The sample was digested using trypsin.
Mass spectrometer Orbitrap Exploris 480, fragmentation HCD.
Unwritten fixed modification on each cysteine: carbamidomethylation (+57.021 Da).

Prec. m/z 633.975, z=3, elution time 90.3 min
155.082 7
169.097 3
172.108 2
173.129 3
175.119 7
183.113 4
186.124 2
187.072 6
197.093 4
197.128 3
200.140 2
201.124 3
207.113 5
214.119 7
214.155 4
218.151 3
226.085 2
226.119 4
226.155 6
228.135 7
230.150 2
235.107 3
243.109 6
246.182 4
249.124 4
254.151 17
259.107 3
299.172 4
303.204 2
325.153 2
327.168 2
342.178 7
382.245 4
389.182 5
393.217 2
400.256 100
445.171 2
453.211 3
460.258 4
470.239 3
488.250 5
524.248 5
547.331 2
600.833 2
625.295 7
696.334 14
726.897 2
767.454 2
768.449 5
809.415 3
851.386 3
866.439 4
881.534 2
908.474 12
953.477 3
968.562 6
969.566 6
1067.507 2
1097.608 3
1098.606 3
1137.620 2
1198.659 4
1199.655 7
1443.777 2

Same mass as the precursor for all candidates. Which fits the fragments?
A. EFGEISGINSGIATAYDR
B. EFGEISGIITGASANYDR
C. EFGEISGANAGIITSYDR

Candidate A, EFGEISGINSGIATAYDR. In terms of matched b and y ions, the counts are 9 for A, 3 for B and 2 for C.

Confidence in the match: high
Fragment assignments: 175.119 = y1; 249.124 = a2; 259.107 = b2-H2O; 445.171 = b4-H2O; 453.211 = y3; 524.248 = y4; 625.295 = y5; 696.334 = y6; 809.415 = y7; 866.439 = y8; 953.477 = y9; 1067.507 = y10